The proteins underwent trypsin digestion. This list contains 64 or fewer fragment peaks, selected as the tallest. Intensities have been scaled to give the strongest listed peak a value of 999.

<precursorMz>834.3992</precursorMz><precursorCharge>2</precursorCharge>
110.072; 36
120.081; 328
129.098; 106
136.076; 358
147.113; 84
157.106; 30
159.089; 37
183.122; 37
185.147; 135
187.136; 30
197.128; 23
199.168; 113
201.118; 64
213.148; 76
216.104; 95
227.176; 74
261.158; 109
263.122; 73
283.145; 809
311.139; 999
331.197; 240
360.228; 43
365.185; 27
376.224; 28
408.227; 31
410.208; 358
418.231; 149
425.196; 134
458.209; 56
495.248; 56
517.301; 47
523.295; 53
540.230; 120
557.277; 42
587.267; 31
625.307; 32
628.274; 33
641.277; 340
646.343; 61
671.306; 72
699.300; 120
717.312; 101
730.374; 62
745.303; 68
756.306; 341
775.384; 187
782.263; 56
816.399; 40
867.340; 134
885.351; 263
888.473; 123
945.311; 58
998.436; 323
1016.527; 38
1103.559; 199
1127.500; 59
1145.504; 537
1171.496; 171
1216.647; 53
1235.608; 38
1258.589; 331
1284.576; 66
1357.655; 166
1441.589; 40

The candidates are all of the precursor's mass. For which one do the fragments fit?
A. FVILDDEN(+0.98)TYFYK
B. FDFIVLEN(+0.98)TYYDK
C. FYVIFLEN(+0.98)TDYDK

C, FYVIFLEN(+0.98)TDYDK.

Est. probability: 99%
Peak labels:
m/z 147.113: y(1)
m/z 540.230: y(4)
m/z 641.277: y(5)
m/z 756.306: y(6)
m/z 885.351: y(7)
m/z 998.436: y(8)
m/z 1145.504: y(9)
m/z 1258.589: y(10)
m/z 1357.655: y(11)
m/z 311.139: b(2)
m/z 410.208: b(3)
m/z 523.295: b(4)
m/z 867.340: y(7)-H2O
m/z 1127.500: y(9)-H2O
m/z 283.145: a(2)
m/z 261.158: internal IF
m/z 360.228: internal VIF
m/z 376.224: internal YVI
m/z 120.081: Imm-F
m/z 136.076: Imm-Y